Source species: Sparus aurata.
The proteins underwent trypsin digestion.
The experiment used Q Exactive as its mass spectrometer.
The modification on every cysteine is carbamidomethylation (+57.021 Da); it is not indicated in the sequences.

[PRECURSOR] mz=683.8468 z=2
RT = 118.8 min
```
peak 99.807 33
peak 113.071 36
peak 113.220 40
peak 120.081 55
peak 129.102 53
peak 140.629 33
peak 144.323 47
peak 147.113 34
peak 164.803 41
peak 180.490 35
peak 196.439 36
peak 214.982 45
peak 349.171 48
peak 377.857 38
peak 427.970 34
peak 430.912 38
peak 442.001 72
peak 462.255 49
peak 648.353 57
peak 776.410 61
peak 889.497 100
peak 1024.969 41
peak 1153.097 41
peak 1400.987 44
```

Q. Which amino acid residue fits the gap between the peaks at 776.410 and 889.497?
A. The interval measures 113.087 and matches leucine or isoleucine (L/I), residue mass 113.084.

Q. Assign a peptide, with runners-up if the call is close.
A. DGTGFLQSVLSDK
Match confidence: high, 99%

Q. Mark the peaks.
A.
147.113,y1
349.171,y3
462.255,y4
648.353,y6
776.410,y7
889.497,y8
129.102,y1-H2O
120.081,F immonium

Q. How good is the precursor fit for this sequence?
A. From the calculated m/z, 683.8461, an error of +1.1 ppm follows.

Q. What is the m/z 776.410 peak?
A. It is y7 at m/z 776.410: the last 7 residues (QSVLSDK), charge 1+.